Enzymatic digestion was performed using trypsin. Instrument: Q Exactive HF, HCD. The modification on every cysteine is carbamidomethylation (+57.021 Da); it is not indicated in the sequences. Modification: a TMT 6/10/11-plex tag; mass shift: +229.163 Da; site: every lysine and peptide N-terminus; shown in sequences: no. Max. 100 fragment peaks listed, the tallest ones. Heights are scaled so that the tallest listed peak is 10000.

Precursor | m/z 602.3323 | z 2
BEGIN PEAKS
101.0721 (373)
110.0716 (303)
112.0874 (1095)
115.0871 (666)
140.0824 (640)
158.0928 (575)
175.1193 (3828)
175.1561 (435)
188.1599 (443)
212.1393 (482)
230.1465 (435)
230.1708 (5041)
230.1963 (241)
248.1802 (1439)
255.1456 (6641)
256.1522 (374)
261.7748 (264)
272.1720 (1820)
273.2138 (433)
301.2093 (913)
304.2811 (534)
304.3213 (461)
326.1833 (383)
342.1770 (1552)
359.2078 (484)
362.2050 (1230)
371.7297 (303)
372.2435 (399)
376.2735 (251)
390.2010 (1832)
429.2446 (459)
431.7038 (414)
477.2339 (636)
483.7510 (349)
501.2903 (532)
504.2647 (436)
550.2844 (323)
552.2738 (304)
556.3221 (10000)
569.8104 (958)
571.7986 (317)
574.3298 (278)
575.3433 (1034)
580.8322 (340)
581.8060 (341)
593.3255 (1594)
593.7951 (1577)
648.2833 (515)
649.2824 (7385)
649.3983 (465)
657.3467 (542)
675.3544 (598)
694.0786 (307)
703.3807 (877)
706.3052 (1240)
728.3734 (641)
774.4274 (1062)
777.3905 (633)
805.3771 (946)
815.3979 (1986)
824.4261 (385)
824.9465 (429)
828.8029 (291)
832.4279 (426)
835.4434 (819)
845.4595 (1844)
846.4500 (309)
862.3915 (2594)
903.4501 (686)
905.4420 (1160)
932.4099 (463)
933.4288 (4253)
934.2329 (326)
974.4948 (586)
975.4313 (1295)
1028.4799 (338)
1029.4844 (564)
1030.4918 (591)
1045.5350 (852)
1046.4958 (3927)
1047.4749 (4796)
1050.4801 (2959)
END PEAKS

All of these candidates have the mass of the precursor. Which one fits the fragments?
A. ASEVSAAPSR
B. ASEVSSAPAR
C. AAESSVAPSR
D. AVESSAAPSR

AAESSVAPSR, labeled C.

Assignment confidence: almost certain
Annotated peaks: {"imm. R-NH3": 112.0874, "y_1-NH3": 158.0928, "y_1": 175.1193, "tag ion": 230.1708, "y_5-H2O^2": 256.1522, "a_1": 273.2138, "b_1": 301.2093, "y_3-NH3": 342.1770, "y_3": 359.2078, "b_2": 372.2435, "b_3": 501.2903, "p-H2O^2": 593.3255, "b_5-H2O": 657.3467, "b_5": 675.3544, "y_7": 703.3807, "b_6": 774.4274, "y_8-NH3": 815.3979, "y_8": 832.4279, "b_7": 845.4595, "y_9": 903.4501}
Looks chimeric with: CSGDGVGAPR, 2+, precursor 602.80. Ions: y_2 272.1720, b_2 477.2339, y_6 556.3221, b_4 649.2824, b_5 706.3052, y_8 728.3734, b_6 805.3771, b_9 1030.4918